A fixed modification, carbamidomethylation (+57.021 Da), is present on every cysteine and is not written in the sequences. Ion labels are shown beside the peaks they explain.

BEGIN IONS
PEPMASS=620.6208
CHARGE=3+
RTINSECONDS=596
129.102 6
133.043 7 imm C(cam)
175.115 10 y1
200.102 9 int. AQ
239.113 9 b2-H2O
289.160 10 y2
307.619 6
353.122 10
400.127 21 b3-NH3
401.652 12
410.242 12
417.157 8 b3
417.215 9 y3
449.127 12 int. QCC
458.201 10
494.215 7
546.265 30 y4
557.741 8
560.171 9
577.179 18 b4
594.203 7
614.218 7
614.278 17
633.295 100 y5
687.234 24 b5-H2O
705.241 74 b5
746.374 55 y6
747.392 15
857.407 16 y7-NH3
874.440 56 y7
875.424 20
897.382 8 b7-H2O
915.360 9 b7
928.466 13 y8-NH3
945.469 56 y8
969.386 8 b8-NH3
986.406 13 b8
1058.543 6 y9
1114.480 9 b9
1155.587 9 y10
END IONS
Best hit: QQCCQPLAQISEQNR
Posterior probability: 99%
Close rivals: n/a
Elemental formula: C73H122N26O27S2
Error: -0.5 ppm
Intensity explained: 80%
Backbone bonds with an ion: 12 of 14
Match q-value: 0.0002

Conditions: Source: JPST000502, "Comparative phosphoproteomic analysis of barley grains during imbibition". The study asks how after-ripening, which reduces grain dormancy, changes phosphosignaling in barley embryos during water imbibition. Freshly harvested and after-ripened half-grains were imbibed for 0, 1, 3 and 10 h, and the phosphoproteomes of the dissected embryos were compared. Conditions of this sample: organism: Hordeum vulgare; strain: Golden Promise; material: embryo; extract: phosphopeptide enrichment (HAMMOC, titania). The protease used was trypsin. These spectra were measured on TripleTOF 5600.